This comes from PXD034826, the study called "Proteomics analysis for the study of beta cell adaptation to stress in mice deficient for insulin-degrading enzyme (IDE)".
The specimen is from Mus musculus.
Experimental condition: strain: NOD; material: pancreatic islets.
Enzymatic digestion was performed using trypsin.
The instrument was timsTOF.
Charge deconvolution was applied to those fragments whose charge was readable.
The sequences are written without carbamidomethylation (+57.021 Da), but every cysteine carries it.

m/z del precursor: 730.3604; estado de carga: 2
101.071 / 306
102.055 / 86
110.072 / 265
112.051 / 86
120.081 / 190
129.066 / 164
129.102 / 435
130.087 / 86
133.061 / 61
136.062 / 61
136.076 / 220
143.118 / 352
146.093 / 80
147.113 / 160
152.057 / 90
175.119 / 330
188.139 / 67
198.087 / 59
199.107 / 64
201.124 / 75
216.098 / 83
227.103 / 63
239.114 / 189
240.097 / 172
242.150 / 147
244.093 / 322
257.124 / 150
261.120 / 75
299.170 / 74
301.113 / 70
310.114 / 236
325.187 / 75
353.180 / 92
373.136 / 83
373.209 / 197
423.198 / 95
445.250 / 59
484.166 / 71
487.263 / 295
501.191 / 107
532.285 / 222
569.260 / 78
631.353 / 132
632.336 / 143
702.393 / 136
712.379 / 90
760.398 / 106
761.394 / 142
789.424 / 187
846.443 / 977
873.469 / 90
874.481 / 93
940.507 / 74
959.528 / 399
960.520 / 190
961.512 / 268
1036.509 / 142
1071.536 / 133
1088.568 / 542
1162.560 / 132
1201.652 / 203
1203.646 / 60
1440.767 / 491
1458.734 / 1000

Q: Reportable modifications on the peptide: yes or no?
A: None.

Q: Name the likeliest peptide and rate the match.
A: GADQEIGSAVSAAQR, probability 0.99

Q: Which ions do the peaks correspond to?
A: 175.119 [y1], 445.250 [y4], 532.285 [y5], 631.353 [y6], 702.393 [y7], 789.424 [y8], 846.443 [y9], 959.528 [y10], 1088.568 [y11], 129.066 [b2], 244.093 [b3], 501.191 [b5], 1071.536 [y11-NH3], 484.166 [b5-NH3], 101.071 [a2], 216.098 [a3], 373.136 [DQE internal], 102.055 [immonium E]

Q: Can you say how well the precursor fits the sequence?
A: m/z (calc) = 730.3604; error = 0.0 ppm.

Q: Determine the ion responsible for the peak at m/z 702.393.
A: m/z 702.393 corresponds to y7, i.e. the last 7 residues (AVSAAQR), charge 1+.

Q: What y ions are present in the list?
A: y1, y4, y5, y6, y7, y8, y9, y10 and y11.